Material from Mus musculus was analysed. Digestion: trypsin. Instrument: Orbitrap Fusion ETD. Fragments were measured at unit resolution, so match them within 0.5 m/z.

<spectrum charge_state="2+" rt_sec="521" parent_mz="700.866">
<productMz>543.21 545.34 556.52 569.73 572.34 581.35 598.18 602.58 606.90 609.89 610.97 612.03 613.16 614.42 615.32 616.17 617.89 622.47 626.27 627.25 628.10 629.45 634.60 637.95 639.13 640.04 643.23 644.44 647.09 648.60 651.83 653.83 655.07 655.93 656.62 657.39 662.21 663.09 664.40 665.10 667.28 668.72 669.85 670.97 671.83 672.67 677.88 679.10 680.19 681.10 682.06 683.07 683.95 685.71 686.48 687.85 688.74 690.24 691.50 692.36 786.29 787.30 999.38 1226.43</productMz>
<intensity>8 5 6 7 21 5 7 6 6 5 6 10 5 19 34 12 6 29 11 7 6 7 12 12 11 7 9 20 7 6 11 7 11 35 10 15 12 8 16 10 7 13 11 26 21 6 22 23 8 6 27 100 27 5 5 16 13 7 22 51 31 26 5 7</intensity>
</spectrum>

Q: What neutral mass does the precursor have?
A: Evaluating 2 × (m/z − 1.00728) gives 1399.717 Da.

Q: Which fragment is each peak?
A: 615.32 y6, 614.42 b5, 786.29 b7, 999.38 b10, 598.18 y6-NH3, 616.17 y6 isotope

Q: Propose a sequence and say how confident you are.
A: REKAEGDAAALNR (confidence 98%)

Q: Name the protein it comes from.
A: Tropomyosin alpha-4 chain (Tpm4, Q6IRU2), residues 42 to 54.

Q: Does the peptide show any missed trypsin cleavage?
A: It contains 2, located after R1 and K3.

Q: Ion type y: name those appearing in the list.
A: y6.